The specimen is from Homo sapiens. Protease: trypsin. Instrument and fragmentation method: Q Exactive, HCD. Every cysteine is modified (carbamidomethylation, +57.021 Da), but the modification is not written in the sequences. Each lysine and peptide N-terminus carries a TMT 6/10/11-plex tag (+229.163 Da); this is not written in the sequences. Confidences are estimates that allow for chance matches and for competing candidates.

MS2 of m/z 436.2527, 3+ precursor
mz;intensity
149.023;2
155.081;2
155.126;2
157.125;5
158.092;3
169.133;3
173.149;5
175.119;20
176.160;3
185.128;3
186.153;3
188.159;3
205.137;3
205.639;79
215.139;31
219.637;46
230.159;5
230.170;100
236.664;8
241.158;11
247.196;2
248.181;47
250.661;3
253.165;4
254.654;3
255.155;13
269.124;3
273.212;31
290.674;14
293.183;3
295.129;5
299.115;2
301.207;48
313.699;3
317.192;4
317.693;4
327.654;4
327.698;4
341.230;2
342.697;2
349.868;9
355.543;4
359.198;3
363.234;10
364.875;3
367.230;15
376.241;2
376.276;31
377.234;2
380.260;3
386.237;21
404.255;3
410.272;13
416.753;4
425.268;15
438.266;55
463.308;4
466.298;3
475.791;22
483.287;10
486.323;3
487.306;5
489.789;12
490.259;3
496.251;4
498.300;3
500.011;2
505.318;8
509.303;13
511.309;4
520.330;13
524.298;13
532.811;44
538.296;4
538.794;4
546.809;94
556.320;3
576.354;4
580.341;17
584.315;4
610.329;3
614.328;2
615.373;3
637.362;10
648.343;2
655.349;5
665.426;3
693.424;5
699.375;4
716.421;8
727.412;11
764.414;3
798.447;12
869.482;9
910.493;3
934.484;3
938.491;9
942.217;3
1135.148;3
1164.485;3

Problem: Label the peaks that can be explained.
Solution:
215.139 y(2)+
614.328 y(5)+
727.412 y(6)+
798.447 y(7)+
869.482 y(8)+
301.207 b(1)+
438.266 b(2)+
219.637 b(2)++
509.303 b(3)+
255.155 b(3)++
580.341 b(4)+
290.674 b(4)++
693.424 b(5)+
425.268 b(6)++
489.789 b(7)++
546.809 b(8)++
416.753 b(6)-NH3++
538.296 b(8)-NH3++
273.212 a(1)+
410.272 a(2)+
665.426 a(5)+
341.230 internal AIR
230.170 cleaved tag
538.794 b(8)-NH3++ 13C

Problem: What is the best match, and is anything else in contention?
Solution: AHAAIRENPV
Posterior probability: 99%
Other contenders: none in contention

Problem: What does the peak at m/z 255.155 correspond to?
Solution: m/z 255.155 corresponds to b(3)++, i.e. the first 3 residues (AHA), charge 2+.

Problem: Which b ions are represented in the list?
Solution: b1, b2, b3, b4, b5, b6, b7 and b8.